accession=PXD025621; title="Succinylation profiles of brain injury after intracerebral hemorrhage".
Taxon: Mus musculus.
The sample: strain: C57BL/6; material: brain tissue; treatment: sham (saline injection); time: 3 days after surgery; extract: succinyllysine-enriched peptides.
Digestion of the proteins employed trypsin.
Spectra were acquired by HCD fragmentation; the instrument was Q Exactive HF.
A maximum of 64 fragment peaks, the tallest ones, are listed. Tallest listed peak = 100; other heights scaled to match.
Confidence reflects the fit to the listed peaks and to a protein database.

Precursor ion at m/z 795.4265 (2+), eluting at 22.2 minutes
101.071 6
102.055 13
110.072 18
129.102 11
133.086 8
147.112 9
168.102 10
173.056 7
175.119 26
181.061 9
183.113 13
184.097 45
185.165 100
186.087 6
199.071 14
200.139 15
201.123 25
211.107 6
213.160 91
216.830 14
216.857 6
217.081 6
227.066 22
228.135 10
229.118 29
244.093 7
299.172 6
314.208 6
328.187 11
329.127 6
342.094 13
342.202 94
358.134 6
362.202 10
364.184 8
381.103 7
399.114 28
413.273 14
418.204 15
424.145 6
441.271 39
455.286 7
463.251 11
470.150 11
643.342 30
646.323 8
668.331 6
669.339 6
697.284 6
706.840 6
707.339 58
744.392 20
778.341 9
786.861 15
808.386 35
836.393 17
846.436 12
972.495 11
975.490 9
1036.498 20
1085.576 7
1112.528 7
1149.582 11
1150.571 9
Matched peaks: 147.112 [y(1)], 362.202 [y(3)], 463.251 [y(4)], 707.339 [y(6)], 808.386 [y(7)], 1036.498 [y(8)], 1149.582 [y(9)], 213.160 [b(2)], 342.202 [b(3)], 441.271 [b(4)], 129.102 [y(1)-H2O], 643.342 [y(6)-CH4SO], 744.392 [y(7)-CH4SO], 972.495 [y(8)-CH4SO], 1085.576 [y(9)-CH4SO], 185.165 [a(2)], 314.208 [a(3)], 413.273 [a(4)], 201.123 [int VE-CO], 211.107 [int VE-H2O], 229.118 [int VE], 328.187 [int VEV], 101.071 [immonium Q], 102.055 [immonium E]
Hits:
#1 LVEVIK[+100.0160]TPM[+15.9949]TSQK | 0.99
Mods: succinylation on K6 and oxidation on M9
Theoretical neutral mass: 1588.8382 Da
Precursor error: +0.1 ppm
Explained intensity: 59%
Backbone bonds with an ion: 9 of 12
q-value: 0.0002
From protein: Hydroxyacyl-coenzyme A dehydrogenase, mitochondrial (Hadh, Q61425)
Residues: 180-192
Protein's organism: Mus musculus